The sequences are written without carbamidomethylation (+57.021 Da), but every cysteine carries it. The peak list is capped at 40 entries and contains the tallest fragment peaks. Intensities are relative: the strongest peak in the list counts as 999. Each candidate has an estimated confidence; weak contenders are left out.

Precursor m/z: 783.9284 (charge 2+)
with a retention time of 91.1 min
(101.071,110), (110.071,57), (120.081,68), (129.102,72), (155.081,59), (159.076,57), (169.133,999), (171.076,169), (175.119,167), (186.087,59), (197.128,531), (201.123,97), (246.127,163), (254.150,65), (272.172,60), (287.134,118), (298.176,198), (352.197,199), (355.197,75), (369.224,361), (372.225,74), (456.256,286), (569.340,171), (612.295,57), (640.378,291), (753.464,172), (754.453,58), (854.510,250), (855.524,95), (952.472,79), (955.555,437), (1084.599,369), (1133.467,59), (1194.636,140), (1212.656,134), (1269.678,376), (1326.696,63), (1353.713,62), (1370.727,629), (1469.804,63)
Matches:
* PVTGQETTLALSPPR: 99%
PTMs: none; Elemental formula: C68H115N19O23; Mass error: +0.6 ppm; Explained intensity: 83%; Protein: Collagen alpha-1(XIV) chain (COL14A1, Q05707); Precursor neutral mass: 1565.842 Da; Residues whose order the peaks leave open: none
Explained peaks: imm. Q at 101.071; int. TG at 159.076; a2 at 169.133; y1 at 175.119; int. GQ at 186.087; b2 at 197.128; int. VT at 201.123; y2 at 272.172; int. TGQ at 287.134; b3 at 298.176; y3-NH3 at 352.197; b4 at 355.197; y3 at 369.224; y4 at 456.256; y5 at 569.340; b6 at 612.295; y6 at 640.378; y7 at 753.464; y8 at 854.510; y9 at 955.555; y10 at 1084.599; y11 at 1212.656; y12 at 1269.678; y13 at 1370.727; y14 at 1469.804

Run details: Species: Homo sapiens. The sample: material: breast tumour tissue (FFPE) spiked with super-SILAC mix. Acquired with HCD fragmentation.